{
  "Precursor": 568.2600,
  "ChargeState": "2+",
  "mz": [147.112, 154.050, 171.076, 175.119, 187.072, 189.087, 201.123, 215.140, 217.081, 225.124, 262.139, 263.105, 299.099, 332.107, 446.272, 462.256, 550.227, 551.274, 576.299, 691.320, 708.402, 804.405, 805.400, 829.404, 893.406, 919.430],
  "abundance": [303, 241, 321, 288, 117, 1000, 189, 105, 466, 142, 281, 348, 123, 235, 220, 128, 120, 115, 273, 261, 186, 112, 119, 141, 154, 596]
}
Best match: SEDLDNSIDK
ID confidence: high
Other contenders: n/a
Formula: C45H74N12O22
Calculated monoisotopic mass: 1134.5041 Da
Bond coverage: 7 of 9
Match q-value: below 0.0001
From protein: Structural maintenance of chromosomes protein 3 (SMC3, Q9UQE7)
Position in protein: 880-889
Organism: Homo sapiens
Residues whose order the peaks leave open: S1-E2, S7-I8
Explained peaks: y1 at 147.112 | a2 at 189.087 | int SI at 201.123 | b2 at 217.081 | y2 at 262.139 | b3 at 332.107 | y4 at 462.256 | y5 at 576.299 | y6 at 691.320 | y7 at 804.405 | y8 at 919.430

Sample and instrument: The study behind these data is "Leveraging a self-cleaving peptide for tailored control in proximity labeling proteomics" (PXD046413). The sample under study is from Homo sapiens. Proteolysis was carried out with trypsin. The mass spectrometer was Q Exactive HF. These are deconvoluted peaks, so an ion of higher charge, the precursor included, can appear at its 1+ m/z.